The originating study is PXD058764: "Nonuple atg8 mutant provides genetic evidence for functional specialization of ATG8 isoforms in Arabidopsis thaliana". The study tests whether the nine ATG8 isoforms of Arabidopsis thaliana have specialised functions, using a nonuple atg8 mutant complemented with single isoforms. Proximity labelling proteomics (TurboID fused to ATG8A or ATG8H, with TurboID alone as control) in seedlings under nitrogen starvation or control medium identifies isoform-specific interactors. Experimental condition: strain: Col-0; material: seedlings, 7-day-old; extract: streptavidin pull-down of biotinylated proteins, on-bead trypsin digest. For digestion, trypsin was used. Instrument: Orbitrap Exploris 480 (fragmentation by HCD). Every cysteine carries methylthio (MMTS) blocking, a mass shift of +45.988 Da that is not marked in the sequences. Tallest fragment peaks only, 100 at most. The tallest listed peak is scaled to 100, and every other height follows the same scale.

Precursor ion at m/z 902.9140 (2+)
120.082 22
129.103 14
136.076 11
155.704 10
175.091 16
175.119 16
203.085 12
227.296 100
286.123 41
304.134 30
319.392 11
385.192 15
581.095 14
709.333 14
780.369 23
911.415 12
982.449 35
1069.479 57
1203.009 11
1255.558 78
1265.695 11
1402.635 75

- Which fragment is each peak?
    120.082 immonium F
  175.091 a2
  175.119 y1
  203.085 b2
  286.123 b3-H2O
  304.134 b3
  385.192 b4-H2O
  709.333 y6
  780.369 y7
  911.415 y8
  982.449 y9
  1069.479 y10
  1255.558 y11
  1402.635 y12

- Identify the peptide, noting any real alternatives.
  #1 AMTVFWSAMAQSMTSR, 99%

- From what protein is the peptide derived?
  5-methyltetrahydropteroyltriglutamate--homocysteine methyltransferase 1 (MS1, O50008), residues 537 to 552 (other genes whose proteins hold it: 1).

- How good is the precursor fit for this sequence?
  Since the calculated m/z is 902.9126, the error works out to +1.6 ppm.

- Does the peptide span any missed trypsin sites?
  No missed sites.

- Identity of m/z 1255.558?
  For m/z 1255.558, the assignment is y11: the last 11 residues (WSAMAQSMTSR), charge 1+.